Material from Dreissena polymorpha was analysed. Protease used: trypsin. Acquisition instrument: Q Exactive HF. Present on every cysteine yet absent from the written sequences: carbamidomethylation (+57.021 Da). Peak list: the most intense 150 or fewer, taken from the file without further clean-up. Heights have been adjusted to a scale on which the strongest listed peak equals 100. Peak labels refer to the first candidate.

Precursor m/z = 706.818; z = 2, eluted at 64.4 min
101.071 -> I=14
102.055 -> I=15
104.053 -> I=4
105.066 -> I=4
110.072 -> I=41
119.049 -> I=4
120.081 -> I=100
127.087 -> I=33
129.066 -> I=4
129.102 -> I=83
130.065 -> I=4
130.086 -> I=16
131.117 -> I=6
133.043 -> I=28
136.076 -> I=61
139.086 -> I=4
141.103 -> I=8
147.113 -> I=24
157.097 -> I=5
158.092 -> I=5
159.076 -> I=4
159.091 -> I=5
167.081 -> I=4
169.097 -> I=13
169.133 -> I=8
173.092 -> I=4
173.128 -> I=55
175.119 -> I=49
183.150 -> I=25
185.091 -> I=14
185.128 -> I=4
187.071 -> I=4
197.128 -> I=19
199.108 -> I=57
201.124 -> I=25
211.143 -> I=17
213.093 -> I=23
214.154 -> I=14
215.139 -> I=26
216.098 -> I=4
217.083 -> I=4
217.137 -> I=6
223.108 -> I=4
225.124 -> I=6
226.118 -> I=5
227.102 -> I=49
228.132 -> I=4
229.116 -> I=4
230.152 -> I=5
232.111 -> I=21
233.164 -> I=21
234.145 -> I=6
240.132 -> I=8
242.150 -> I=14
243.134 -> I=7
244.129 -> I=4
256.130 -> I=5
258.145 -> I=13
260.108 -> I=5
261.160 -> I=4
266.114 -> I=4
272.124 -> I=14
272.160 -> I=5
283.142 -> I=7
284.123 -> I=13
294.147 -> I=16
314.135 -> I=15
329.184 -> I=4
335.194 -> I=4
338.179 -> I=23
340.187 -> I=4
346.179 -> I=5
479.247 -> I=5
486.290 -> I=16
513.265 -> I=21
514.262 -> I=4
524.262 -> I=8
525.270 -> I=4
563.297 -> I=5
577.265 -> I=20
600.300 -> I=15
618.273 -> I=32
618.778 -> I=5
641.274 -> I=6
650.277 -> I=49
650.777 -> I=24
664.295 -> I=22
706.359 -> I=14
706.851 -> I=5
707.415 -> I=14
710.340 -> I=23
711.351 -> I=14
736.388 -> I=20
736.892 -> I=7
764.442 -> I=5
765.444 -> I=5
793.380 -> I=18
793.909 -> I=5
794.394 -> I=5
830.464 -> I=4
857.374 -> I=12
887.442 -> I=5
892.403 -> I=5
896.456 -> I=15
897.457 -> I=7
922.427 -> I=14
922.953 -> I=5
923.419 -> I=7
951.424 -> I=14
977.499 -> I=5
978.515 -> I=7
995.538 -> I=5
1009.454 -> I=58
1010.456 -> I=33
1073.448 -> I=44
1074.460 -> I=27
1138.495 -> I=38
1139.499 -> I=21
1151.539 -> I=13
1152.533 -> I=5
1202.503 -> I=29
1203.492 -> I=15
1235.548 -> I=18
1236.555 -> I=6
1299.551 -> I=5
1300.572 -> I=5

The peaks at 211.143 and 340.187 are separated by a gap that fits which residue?
Delta = 129.044; match: glutamate (E) (residue mass 129.043).

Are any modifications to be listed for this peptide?
Yes. On the peptide: oxidation on M6.

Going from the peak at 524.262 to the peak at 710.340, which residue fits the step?
The spacing of 186.078 matches tryptophan (W), whose residue mass is 186.079.

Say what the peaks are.
136.076 imm Y | 1009.454 y7-CH4SO | 650.277 y9²⁺ | 175.119 y1 | 1073.448 y7 | 1138.495 y8-CH4SO | 1010.456 y7-CH4SO M+1 | 618.273 y9-CH4SO²⁺ | 1202.503 y8 | 1074.460 y7 M+1 | 183.150 a2 | 650.777 y9²⁺ M+1 | 710.340 y4 | 338.179 y2 | 1139.499 y8-CH4SO M+1 | 1235.548 y9-CH4SO | 793.380 y5-CH4SO | 211.143 b2 | 102.055 imm E | 314.135 int PES | 857.374 y5 | 524.262 y3 | 1236.555 y9-CH4SO M+1 | 641.274 y9-H2O²⁺ | 158.092 y1-NH3 | 1299.551 y9 | 159.091 imm W | 618.778 y9-CH4SO²⁺ M+1 | 525.270 y3 M+1 | 340.187 b3 | 104.053 imm M

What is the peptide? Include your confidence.
IPESEM[+15.9949]WWYR
Confidence in the match: 0.99

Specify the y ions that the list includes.
y1, y2, y3, y4, y5, y7, y8 and y9.

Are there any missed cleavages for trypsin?
Zero.

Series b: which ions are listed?
b2 and b3.

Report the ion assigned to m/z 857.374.
What appears at m/z 857.374 is y5, namely the last 5 residues (MWWYR), charge 1+.